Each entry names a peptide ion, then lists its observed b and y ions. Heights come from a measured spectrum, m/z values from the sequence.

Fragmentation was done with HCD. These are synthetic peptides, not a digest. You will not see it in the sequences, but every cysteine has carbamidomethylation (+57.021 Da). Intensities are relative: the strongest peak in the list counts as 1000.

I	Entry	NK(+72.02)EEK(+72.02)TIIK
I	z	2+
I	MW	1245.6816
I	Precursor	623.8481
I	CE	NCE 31
m/z, int, annotation
147.113, 590, y1
260.197, 302, y2
315.166, 785, b2
373.281, 145, y3
387.187, 106, b5(2+)
437.711, 11, b6(2+)
444.209, 196, b3
474.329, 140, y4
494.253, 73, b7(2+)
566.827, 92, y8(2+)
573.251, 41, b4
674.445, 128, y5
773.368, 63, b5
803.487, 384, y6
874.415, 60, b6
932.530, 1000, y7
987.499, 7, b7
1132.646, 6, y8
END

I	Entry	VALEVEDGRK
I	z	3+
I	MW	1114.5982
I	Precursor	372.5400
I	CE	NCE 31
m/z, int, annotation
147.113, 1000, y1
171.113, 305, b2
180.621, 30, y3(2+)
284.197, 89, b3
303.214, 44, y2
352.190, 53, y6(2+)
360.235, 116, y3
416.712, 96, y7(2+)
473.254, 151, y8(2+)
475.262, 163, y4
485.254, 129, b9(2+)
508.772, 145, y9(2+)
604.305, 255, y5
641.350, 437, b6
703.373, 143, y6
813.399, 37, b8
832.416, 173, y7
945.500, 9, y8
END

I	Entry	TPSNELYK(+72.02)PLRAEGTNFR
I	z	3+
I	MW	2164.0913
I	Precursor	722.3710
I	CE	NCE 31
m/z, int, annotation
175.119, 227, y1
199.108, 419, b2
286.140, 113, b3
322.187, 12, y2
400.183, 91, b4
436.230, 13, y3
475.744, 75, y8(2+)
529.225, 109, b5
532.286, 19, y9(2+)
537.278, 64, y4
580.812, 570, y10(2+)
594.299, 76, y5
642.309, 56, b6
680.870, 429, y11(2+)
721.886, 176, b12(2+)
762.402, 1000, y12(2+)
794.379, 40, y7
805.373, 22, b7
818.944, 760, y13(2+)
865.441, 7, b15(2+)
883.465, 310, y14(2+)
940.487, 533, y15(2+)
984.003, 906, y16(2+)
1005.489, 11, b8
1032.529, 68, y17(2+)
1102.542, 14, b9
1160.617, 23, y10
END

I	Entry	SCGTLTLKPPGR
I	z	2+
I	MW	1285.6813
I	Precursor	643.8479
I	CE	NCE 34
m/z, int, annotation
175.119, 287, y1
232.140, 54, y2
248.070, 170, b2
305.091, 50, b3
329.193, 60, y3
406.139, 125, b4
426.246, 1000, y4
431.229, 61, b8(2+)
441.282, 59, y8(2+)
519.223, 33, b5
520.317, 66, y10(2+)
554.341, 267, y5
600.332, 32, y11(2+)
620.271, 39, b6
667.425, 227, y6
733.355, 35, b7
768.473, 443, y7
881.557, 170, y8
958.503, 22, b9
982.604, 78, y9
1039.626, 295, y10
END

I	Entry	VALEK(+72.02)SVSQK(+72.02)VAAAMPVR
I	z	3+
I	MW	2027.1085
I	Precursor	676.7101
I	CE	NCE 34
m/z, int, annotation
171.113, 125, b2
175.119, 165, y1
186.124, 12, y3(2+)
274.187, 11, y2
284.197, 44, b3
371.240, 177, y3
413.239, 30, b4
502.281, 173, y4
573.318, 328, y5
607.835, 123, b10(2+)
613.356, 84, b5
644.355, 428, y6
657.369, 19, b11(2+)
700.388, 63, b6
715.392, 1000, y7
799.456, 67, b7
814.460, 375, y8
886.488, 28, b8
1014.547, 152, b9
1014.576, 152, y9
1142.635, 12, y10
1214.663, 72, b10
1229.667, 19, y11
END

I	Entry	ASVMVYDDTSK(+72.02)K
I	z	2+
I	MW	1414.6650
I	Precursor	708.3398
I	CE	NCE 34
m/z, int, annotation
147.113, 30, y1
159.076, 73, b2
258.145, 324, b3
347.229, 162, y2
389.185, 167, b4
434.261, 135, y3
488.254, 21, b5
535.309, 182, y4
650.336, 157, y5
765.362, 285, y6
928.426, 1000, y7
1027.494, 532, y8
1158.535, 470, y9
1257.603, 36, y10
END

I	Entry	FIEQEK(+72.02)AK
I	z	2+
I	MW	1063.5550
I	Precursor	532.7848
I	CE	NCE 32
m/z, int, annotation
147.113, 572, y1
218.150, 333, y2
261.160, 279, b2
274.158, 4, y4(2+)
338.187, 11, y5(2+)
390.202, 36, b3
418.266, 141, y3
547.309, 157, y4
647.304, 1, b5
675.367, 222, y5
804.410, 1000, y6
917.494, 190, y7
END

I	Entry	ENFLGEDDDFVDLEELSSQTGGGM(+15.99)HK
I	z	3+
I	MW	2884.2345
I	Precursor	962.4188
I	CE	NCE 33
m/z, int, annotation
147.113, 49, y1
244.093, 1000, b2
284.172, 81, y2
391.161, 492, b3
488.229, 23, y4
545.250, 57, y5
602.271, 157, y6
703.319, 221, y7
831.378, 57, y8
918.410, 206, y9
925.933, 30, y17(2+)
1005.442, 367, y10
1118.526, 166, y11
1191.505, 51, y22(2+)
1247.568, 215, y12
1376.611, 159, y13
1378.603, 34, y25(2+)
1396.554, 33, b12
1489.695, 142, y14
1604.722, 209, y15
1703.791, 41, y16
1850.859, 31, y17
END

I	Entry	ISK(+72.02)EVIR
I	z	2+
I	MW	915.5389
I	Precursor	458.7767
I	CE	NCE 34
m/z, int, annotation
175.119, 298, y1
201.123, 70, b2
288.203, 170, y2
358.719, 51, y5(2+)
387.271, 148, y3
401.239, 16, b3
402.235, 25, y6(2+)
516.314, 326, y4
629.350, 12, b5
716.430, 349, y5
803.462, 1000, y6
END

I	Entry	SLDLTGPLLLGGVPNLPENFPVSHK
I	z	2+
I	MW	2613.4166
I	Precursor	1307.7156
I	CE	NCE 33
m/z, int, annotation
147.113, 437, y1
201.123, 228, b2
284.172, 220, y2
316.150, 374, b3
429.234, 1000, b4
530.282, 215, b5
587.304, 249, b6
684.356, 623, b7
739.394, 335, y13(2+)
796.415, 161, y15(2+)
797.440, 219, b8
909.499, 84, y17(2+)
966.041, 143, y18(2+)
1167.616, 91, y10
1704.907, 257, y16
1817.991, 285, y17
1931.075, 320, y18
END

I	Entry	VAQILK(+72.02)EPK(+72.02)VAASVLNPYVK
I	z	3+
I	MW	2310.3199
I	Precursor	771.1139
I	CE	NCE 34
m/z, int, annotation
147.113, 218, y1
171.113, 325, b2
246.181, 187, y2
299.171, 708, b3
409.245, 86, y3
412.255, 306, b4
476.279, 28, b8(2+)
506.297, 1000, y4
525.340, 211, b5
576.337, 89, b9(2+)
620.340, 438, y5
725.456, 380, b6
729.422, 173, y13(2+)
733.424, 749, y6
740.424, 78, b13(2+)
832.493, 288, y7
854.498, 675, b7
919.525, 666, y8
951.551, 39, b8
990.562, 595, y9
1061.599, 861, y10
1151.667, 175, b9
1160.667, 367, y11
1250.735, 50, b10
1457.836, 137, y13
END

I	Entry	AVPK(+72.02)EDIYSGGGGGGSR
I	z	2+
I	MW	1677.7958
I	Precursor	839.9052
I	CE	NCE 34
m/z, int, annotation
171.113, 63, b2
175.119, 47, y1
262.151, 11, y2
268.166, 11, b3
319.172, 23, y3
376.194, 18, y4
433.215, 40, y5
490.237, 59, y6
547.258, 103, y7
604.280, 317, y8
691.312, 675, y9
706.326, 37, y14(2+)
754.852, 913, y15(2+)
854.375, 1000, y10
967.459, 403, y11
1082.486, 532, y12
1211.529, 872, y13
1411.645, 212, y14
1508.698, 274, y15
END

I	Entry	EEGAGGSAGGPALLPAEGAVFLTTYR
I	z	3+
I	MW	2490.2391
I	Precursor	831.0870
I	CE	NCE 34
m/z, int, annotation
175.119, 167, y1
259.092, 25, b2
338.182, 45, y2
387.151, 28, b4
439.230, 63, y3
540.278, 153, y4
653.362, 152, y5
662.848, 129, y12(2+)
716.285, 26, b9
773.306, 119, b10
800.430, 401, y6
899.499, 223, y7
941.396, 207, b12
970.536, 98, y8
1027.557, 408, y9
1054.480, 146, b13
1156.600, 248, y10
1167.564, 143, b14
1227.637, 168, y11
1324.690, 1000, y12
1437.774, 55, y13
END